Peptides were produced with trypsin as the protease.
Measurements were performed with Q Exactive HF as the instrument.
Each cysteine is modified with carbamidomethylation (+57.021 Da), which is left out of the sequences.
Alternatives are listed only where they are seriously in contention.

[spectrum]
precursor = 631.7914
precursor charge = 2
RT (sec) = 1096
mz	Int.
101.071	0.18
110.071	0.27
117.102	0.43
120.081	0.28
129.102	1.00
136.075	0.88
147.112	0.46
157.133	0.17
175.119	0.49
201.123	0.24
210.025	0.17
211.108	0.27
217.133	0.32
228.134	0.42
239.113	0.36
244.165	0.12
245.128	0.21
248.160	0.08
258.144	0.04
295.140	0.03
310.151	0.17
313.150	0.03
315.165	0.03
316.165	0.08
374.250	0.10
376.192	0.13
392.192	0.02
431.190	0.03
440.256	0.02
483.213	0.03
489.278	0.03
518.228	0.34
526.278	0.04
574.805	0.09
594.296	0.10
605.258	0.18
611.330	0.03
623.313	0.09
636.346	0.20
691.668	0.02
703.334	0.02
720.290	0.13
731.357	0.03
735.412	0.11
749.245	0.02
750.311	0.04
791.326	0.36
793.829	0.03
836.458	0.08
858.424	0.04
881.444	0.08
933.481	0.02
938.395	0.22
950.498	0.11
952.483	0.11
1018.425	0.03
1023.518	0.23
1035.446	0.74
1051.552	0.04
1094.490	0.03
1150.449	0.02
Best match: VQPFADNDSNR, 99%
PTMs: none; Elemental formula: C52H79N17O20; Precursor error: -0.4 ppm; Bond coverage: 7 of 10; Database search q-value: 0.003
Fragment matches: y9+ 1035.446, y1+ 175.119, b2+ 228.134, y7+ 791.326, y9++ 518.228, immonium F 120.081, b2-NH3+ 211.108, y8+ 938.395, y5+ 605.258, immonium Q 101.071, y3+ 376.192, y6+ 720.290, int(PFA) 316.165, y9-NH3+ 1018.425, int(PFAD) 431.190